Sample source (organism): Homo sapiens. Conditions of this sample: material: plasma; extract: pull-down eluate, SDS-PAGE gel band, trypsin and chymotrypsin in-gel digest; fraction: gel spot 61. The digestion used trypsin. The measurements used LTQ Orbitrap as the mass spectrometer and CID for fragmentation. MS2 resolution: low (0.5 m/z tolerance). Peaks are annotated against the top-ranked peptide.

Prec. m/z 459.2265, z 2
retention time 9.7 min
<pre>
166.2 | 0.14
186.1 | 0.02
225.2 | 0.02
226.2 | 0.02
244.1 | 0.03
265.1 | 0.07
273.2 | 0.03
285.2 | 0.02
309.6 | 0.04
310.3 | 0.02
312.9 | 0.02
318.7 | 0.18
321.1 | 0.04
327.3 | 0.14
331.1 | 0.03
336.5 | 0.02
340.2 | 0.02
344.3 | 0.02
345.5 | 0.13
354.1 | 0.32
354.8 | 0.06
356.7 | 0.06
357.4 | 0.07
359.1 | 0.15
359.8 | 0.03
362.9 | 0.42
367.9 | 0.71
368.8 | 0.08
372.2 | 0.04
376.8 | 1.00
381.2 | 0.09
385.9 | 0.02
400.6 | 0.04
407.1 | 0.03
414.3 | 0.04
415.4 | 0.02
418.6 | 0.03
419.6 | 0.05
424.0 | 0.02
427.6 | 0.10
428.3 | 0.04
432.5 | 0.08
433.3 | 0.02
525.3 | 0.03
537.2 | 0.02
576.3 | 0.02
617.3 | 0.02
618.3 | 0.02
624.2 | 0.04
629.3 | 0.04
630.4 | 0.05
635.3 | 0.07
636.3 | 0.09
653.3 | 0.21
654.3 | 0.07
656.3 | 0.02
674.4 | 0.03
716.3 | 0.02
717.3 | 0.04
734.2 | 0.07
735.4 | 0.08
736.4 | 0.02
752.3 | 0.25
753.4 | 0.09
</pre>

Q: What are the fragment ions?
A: 166.2 = y1 +F, 265.1 = y2 +V, 674.4 = y6, 244.1 = b2 +KD, 381.2 = b3 +H, 525.3 = b5 +SG, 653.3 = b6 +Q, 327.3 = b6(2+), 752.3 = b7 +V, 376.8 = b7(2+), 656.3 = y6-18, 635.3 = b6-18, 636.3 = b6-17, 735.4 = b7-17, 654.3 = b6+i, 736.4 = b7-17+i, 753.4 = b7+i

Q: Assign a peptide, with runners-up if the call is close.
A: KDHSGQVF
Probability: 0.98
Lower-ranked matches: n/a

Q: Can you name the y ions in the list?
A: y1, y2 and y6.

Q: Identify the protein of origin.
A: Thrombospondin-1 (THBS1, P07996), residues 110 to 117.